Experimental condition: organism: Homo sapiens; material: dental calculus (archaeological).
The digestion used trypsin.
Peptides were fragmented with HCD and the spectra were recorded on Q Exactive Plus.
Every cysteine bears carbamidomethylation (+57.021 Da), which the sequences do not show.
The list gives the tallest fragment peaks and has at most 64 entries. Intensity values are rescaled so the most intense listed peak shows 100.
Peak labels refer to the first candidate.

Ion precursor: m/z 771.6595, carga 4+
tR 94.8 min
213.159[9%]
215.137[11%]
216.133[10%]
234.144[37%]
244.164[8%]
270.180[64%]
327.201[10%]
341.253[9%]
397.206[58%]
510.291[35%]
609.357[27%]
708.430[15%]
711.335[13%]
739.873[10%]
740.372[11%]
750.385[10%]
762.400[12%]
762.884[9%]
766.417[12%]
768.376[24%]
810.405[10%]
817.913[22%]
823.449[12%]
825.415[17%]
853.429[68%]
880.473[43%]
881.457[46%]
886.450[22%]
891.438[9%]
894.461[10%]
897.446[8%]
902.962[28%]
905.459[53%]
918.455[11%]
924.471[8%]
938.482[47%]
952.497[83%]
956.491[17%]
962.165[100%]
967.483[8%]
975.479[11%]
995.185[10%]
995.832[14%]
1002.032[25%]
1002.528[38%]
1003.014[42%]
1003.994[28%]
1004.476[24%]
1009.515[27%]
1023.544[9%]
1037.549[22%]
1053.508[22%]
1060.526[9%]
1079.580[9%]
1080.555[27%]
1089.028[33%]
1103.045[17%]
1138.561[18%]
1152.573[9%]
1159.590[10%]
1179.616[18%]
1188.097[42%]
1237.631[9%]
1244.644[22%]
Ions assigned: y_2 = 234.144; y_3 = 397.206; y_4 = 510.291; y_5 = 609.357; y_6 = 708.430; y_7 = 823.449; y_8 = 880.473; y_9 = 1009.515; y_10 = 1080.555; y_11 = 1179.616; y_19^2 = 1002.528; y_25^3 = 886.450; y_26^3 = 905.459; y_27^3 = 938.482; y_28^3 = 962.165; y_29^3 = 995.185; b_3 = 270.180; b_11 = 1079.580; b_19^2 = 952.497; b_20^2 = 1002.032; b_21^2 = 1037.549; b_24^2 = 1188.097; b_25^2 = 1237.631; b_25^3 = 825.415; y_2-18 = 216.133; int. VI = 213.159; int. VAVG = 327.201
Candidate: VVAVGPGRIDDSGNRVPVDVAEGDVVIYSK as its M+1 isotope, 0.90
Modified residues: none; Molecular formula: C134H220N38O45; Calculated mass: 3081.6095 Da; Intensity explained: 58%; Cleavages seen: 16 of 29; Precursor neutral mass: 3082.609 Da (M+1 peak); Order not shown by the fragments: P6-D11, S12-D19, S29-K30